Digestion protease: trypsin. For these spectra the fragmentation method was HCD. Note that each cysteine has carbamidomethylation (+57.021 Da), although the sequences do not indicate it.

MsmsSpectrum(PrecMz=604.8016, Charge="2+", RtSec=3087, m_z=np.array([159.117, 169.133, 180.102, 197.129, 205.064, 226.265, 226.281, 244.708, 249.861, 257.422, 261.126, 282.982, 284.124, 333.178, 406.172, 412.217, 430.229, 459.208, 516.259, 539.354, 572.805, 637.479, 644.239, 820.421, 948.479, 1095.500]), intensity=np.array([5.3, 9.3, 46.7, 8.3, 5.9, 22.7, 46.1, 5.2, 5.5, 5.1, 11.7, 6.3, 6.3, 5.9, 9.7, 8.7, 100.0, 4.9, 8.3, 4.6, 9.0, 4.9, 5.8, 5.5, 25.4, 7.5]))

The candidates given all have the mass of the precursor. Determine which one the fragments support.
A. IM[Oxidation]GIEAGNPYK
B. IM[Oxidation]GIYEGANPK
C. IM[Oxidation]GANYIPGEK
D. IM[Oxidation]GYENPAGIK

IM[Oxidation]GANYIPGEK, listed as C. In terms of matched b and y ions, the counts are 3 for A, 3 for B, 6 for C and 3 for D.

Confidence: very high, 99%
Fragment assignments: 197.129 is b2-CH4SO | 205.064 is M[Oxidation]G internal | 261.126 is b2 | 284.124 is PGE internal | 333.178 is y3 | 406.172 is GANY internal | 412.217 is y4-H2O | 430.229 is y4 | 572.805 is prec-CH4SO++ | 820.421 is y7 | 948.479 is y9 | 1095.500 is y10